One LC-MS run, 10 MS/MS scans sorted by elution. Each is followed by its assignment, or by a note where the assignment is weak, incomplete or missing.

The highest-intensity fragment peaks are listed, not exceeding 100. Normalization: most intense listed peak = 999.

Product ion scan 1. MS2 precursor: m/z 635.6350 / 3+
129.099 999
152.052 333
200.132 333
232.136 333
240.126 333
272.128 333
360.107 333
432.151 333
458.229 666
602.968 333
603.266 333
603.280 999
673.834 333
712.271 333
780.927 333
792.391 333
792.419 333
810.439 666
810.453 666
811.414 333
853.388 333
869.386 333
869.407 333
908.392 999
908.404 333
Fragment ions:
232.136 → y2
458.229 → y4
712.271 → y6
908.392 → y8
673.834 → y13^2+
853.388 → y16^2+
869.407 → b9
908.404 → y17-H2O^2+
602.968 → p-H3PO4^3+
360.107 → int(DDE)
Proposed peptide: AKDDEAPAAKPVSS[Phospho]PEGR - low; AKDDEAPAAKPVS[Phospho]SPEGR - very low
Localization is not certain.

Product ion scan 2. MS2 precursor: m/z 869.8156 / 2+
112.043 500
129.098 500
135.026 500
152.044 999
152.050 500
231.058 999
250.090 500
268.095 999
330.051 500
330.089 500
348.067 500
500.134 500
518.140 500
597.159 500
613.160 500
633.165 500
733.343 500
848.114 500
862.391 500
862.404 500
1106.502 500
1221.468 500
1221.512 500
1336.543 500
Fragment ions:
733.343 → y7
862.391 → y8
1221.468 → y11
518.140 → b5
633.165 → b6
500.134 → b5-H2O
Proposed peptide: GDDDDDDEEEEDAAAK - fairly high

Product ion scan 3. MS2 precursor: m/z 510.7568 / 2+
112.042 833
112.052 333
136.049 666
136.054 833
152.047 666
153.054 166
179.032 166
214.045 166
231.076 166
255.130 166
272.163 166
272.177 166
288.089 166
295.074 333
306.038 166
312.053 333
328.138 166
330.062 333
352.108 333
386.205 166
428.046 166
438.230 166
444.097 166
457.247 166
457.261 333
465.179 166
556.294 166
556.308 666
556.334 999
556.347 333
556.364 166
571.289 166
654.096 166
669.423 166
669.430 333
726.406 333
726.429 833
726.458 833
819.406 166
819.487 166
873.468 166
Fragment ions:
272.177 → y2
457.247 → y4
726.429 → y7
873.468 → y8
295.074 → b2
465.179 → b4
571.289 → b6-CH4SO
Proposed peptide: M[Oxidation]M[Oxidation]GIVANPR - fairly high

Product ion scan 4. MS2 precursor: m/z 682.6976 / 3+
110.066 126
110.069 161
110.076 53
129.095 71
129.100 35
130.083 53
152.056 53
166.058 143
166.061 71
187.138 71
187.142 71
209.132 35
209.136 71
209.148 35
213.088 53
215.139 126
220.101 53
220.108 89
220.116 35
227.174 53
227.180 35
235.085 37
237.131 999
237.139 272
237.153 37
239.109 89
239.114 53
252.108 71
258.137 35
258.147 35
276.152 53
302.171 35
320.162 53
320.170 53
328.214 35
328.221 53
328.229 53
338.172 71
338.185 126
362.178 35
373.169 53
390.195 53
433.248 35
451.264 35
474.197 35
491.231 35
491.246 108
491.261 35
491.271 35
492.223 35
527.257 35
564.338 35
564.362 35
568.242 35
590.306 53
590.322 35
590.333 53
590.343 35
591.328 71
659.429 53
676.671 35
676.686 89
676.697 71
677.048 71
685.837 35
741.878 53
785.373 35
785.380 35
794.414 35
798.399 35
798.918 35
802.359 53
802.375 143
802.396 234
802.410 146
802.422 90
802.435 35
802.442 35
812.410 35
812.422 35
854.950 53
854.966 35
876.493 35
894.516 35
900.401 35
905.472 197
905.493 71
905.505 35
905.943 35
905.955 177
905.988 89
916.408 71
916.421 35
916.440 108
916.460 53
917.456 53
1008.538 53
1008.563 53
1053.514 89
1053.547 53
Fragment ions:
276.152 → y2
390.195 → y3
491.246 → y4
590.322 → y5
802.396 → y7
916.440 → y8
1053.514 → y9
527.257 → y9^2+
798.399 → y14^2+
854.950 → y15^2+
905.472 → y16^2+
237.131 → b2
338.185 → b3
451.264 → b4
258.147 → y2-H2O
373.169 → y3-NH3
785.373 → y7-NH3
110.066 → b2-H2O^2+
320.170 → b3-H2O
433.248 → b4-H2O
659.429 → b6-H2O
209.136 → a2
676.686 → p-H2O^3+
302.171 → int(IST)
328.221 → int(TIL)
110.069 → immonium H
Proposed peptide: VHTILISTQHNPDVTNEK - high

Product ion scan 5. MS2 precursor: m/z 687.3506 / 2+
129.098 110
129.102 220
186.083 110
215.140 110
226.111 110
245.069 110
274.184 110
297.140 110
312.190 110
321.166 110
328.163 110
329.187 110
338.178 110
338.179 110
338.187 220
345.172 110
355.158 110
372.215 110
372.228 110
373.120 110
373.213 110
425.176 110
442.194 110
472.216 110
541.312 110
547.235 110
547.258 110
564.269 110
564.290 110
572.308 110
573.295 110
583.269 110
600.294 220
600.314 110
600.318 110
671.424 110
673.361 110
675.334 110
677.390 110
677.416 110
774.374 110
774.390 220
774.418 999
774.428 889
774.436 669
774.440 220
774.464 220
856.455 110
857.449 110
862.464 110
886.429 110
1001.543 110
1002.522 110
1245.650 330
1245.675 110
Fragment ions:
338.179 → y2
564.269 → y4
774.418 → y6
1001.543 → y8
600.294 → b5
547.258 → y4-NH3
355.158 → b3-H2O
583.269 → b5-NH3
345.172 → a3
Proposed peptide: KDENIPLPEYR - fairly high

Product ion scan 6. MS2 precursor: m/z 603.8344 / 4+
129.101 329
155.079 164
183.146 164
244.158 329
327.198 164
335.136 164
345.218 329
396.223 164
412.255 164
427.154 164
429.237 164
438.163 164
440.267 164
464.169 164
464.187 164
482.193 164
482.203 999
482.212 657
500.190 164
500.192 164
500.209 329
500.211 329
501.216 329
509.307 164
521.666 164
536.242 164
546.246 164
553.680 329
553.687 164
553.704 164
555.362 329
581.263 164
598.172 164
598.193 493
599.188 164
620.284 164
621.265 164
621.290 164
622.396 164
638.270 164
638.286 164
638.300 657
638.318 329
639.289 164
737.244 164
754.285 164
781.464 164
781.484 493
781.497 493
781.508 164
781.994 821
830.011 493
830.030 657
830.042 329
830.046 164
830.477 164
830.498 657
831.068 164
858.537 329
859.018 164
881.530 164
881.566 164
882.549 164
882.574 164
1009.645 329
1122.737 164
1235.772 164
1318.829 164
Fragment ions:
345.218 → y3
555.362 → y5
881.530 → y8
1009.645 → y9
1122.737 → y10
781.484 → y15^2+
830.011 → y16^2+
553.680 → y16^3+
858.537 → y17^2+
598.193 → b6
754.285 → b8
327.198 → y3-H2O
500.211 → b6-H3PO4
737.244 → b8-NH3
Proposed peptide: TS[Phospho]AGSNVGPPSAALLKPTKPITPK - low; T[Phospho]SAGSNVGPPSAALLKPTKPITPK - very low; TSAGS[Phospho]NVGPPSAALLKPTKPITPK - very low
Localization is not certain.

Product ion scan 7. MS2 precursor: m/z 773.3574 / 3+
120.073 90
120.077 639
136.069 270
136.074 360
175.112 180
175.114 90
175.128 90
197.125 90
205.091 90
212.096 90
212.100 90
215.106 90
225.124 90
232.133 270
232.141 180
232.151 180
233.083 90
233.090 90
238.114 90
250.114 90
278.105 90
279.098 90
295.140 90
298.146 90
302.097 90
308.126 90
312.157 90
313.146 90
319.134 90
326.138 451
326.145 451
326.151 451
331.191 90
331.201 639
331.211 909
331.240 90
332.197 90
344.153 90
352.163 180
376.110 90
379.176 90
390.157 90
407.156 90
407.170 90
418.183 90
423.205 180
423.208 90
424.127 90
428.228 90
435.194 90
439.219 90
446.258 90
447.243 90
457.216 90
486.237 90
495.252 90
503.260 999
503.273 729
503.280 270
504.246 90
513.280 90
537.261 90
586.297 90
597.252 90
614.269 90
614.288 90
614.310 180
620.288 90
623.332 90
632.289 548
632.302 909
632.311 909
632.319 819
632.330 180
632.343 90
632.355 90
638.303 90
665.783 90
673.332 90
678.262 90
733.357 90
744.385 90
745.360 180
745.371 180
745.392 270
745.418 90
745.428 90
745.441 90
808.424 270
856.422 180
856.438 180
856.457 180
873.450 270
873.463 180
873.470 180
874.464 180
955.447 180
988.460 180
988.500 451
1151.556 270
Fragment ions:
232.141 → y2
331.211 → y3
503.260 → y5
632.302 → y6
745.392 → y7
873.450 → y8
988.460 → y9
1151.556 → y10
424.127 → b5
428.228 → y4-H2O
215.106 → y4-NH3^2+
486.237 → y5-NH3
614.288 → y6-H2O
856.422 → y8-NH3
326.145 → b5-H3PO4
423.205 → b6-H3PO4
638.303 → b9-H3PO4
407.156 → int(YDQ)
136.074 → immonium Y
Proposed peptide: GGAGT[Phospho]PGGTLGFNYDQLEGDVGR - fairly high; GGAGTPGGT[Phospho]LGFNYDQLEGDVGR - very low
Localization is not certain.

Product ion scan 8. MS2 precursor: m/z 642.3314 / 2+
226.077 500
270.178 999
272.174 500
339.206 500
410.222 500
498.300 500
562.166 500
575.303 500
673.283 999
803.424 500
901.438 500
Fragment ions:
272.174 → y2
673.283 → y5
270.178 → b3
498.300 → b5
575.303 → y5-H3PO4
Proposed peptide: LGVLDLFSS[Phospho]PR - medium; LGVLDLFS[Phospho]SPR - very low
Localization is not certain.

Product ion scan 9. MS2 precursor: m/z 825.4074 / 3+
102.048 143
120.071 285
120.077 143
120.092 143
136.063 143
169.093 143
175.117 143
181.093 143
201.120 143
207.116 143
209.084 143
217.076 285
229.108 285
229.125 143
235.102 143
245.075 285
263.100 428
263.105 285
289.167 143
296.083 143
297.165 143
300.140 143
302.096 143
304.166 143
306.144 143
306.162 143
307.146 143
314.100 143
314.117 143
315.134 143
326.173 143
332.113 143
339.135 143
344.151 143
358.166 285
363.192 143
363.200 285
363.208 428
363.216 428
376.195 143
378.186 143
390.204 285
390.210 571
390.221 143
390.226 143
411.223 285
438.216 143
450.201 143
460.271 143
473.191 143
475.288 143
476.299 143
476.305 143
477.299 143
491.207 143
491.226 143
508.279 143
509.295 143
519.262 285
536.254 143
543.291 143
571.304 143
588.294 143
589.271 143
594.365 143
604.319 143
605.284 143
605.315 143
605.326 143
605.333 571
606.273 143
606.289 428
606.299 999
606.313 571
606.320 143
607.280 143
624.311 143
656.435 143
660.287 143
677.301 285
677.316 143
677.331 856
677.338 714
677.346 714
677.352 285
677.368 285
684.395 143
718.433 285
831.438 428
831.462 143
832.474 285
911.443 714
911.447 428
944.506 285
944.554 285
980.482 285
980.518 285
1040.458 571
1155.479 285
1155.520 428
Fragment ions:
175.117 → y1
289.167 → y2
390.210 → y3
519.262 → y4
606.289 → y5
677.316 → y6
1040.458 → y9
1155.479 → y10
831.438 → b8
944.506 → b9
660.287 → y6-NH3
306.144 → b3-H2O
Proposed peptide: EPPPPALELFDLDESFASETNR - fairly high

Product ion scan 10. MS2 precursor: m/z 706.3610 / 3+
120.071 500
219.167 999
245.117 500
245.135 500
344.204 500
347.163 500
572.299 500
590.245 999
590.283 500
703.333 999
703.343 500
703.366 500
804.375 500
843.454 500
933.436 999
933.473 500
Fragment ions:
347.163 → y3
590.245 → y5
703.333 → y6
804.375 → y7
572.299 → b5
Proposed peptide: LDPFVEGLEALETLQDGDR - fairly high

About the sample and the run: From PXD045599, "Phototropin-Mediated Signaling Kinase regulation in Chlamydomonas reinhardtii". The specimen is from Chlamydomonas reinhardtii. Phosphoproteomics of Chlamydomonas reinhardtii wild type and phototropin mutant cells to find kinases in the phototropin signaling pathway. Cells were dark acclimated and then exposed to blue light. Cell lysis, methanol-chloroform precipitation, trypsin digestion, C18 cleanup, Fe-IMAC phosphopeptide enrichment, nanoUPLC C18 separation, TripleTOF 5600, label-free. Proteins were digested with trypsin. MS used: TripleTOF 5600.